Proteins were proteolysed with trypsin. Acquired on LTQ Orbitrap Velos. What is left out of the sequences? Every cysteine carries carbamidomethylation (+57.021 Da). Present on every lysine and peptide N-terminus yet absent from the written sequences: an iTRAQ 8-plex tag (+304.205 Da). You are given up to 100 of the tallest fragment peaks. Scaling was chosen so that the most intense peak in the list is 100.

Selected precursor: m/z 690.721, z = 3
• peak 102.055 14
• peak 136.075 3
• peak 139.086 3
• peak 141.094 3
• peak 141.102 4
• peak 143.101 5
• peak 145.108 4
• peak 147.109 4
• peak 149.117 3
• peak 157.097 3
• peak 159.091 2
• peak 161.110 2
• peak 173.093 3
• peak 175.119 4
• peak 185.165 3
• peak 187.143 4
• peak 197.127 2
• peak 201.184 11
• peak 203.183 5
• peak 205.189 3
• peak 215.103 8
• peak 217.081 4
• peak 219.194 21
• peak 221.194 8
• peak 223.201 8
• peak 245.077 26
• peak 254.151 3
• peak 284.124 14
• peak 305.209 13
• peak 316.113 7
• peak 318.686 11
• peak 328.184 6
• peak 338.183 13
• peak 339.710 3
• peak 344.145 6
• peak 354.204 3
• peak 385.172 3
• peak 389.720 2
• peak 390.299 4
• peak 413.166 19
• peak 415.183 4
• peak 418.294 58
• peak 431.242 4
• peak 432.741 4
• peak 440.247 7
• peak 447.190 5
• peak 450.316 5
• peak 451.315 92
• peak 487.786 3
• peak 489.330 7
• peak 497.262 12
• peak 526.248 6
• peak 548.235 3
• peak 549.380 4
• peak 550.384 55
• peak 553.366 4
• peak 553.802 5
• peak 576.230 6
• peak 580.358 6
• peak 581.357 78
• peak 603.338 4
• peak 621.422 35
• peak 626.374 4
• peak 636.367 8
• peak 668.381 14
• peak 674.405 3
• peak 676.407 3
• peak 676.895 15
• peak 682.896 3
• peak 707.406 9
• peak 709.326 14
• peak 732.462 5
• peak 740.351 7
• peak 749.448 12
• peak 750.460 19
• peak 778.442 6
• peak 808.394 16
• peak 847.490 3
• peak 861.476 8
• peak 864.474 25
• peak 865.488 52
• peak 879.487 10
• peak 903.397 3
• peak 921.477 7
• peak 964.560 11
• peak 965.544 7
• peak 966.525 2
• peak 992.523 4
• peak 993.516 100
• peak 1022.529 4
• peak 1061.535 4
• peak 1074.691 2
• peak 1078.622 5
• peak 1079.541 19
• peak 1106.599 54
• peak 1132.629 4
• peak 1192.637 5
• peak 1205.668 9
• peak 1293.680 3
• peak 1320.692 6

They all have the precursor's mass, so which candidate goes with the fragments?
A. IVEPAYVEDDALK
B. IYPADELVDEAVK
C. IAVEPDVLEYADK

B, which is IYPADELVDEAVK.

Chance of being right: 99%
Labelled peaks: imm E (102.055); imm Y (136.075); internal VD (215.103); internal DE-CO (217.081); internal DE (245.077); internal PAD (284.124); cleaved tag (305.209); internal ADE (316.113); internal LVD (328.184); internal VDE (344.145); a1 (390.299); internal PADE (413.166); internal VDEA (415.183); b1 (418.294); y1 (451.315); internal PADEL (526.248); y2 (550.384); a2 (553.366); b2 (581.357); y3 (621.422); b4 (749.448); y4 (750.460); b5 (864.474); y5 (865.488); y6 (964.560); b6 (993.516); b7 (1106.599); b8 (1205.668); b9 (1320.692)